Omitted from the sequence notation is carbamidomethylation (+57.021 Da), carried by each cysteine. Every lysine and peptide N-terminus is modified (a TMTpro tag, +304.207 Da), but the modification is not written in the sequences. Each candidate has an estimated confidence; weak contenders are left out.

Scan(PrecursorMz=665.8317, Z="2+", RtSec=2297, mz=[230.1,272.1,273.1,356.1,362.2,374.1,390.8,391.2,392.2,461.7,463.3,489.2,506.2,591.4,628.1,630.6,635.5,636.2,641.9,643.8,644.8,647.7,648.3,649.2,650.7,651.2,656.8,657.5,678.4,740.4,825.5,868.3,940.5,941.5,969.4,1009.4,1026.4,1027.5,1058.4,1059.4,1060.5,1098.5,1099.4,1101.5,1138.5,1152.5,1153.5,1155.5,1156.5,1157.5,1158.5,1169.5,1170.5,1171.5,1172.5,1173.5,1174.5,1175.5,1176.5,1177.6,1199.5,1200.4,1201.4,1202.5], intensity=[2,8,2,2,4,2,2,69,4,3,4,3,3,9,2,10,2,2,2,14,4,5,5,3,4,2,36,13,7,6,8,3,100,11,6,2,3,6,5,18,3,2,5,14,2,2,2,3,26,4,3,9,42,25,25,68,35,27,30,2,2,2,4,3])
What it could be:
1. GTQSFDSER, probability 99%
Mods: only the fixed ones
Backbone bonds with an ion: 8 of 8
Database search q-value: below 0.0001
Protein: Vitamin B12-dependent ribonucleotide reductase (KY5_5933, A0A291QGW1)
Protein's organism: Streptomyces formicae
Precursor neutral mass: 1329.649 Da
Annotation: 940.5 -> b6+, 391.2 -> y3+, 656.8 -> precursor-H2O++, 1156.5 -> b8+, 941.5 -> b6+ isotope, 591.4 -> b3+, 825.5 -> b5+, 678.4 -> b4+, 969.4 -> y8+, 1027.5 -> b7+, 740.4 -> y6+, 1157.5 -> b8+ isotope, 392.2 -> y3+ isotope, 362.2 -> b1+, 463.3 -> b2+, 489.2 -> y4-NH3+, 506.2 -> y4+, 636.2 -> y5-NH3+, 1138.5 -> b8-H2O+, 1009.4 -> b7-H2O+

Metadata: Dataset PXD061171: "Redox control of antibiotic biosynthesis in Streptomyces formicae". Species of origin: Streptomyces formicae. Proteins were cut into peptides with trypsin. For these measurements the instrument was Orbitrap Eclipse and fragmentation was done by CID. MS2 resolution: low (0.5 m/z tolerance).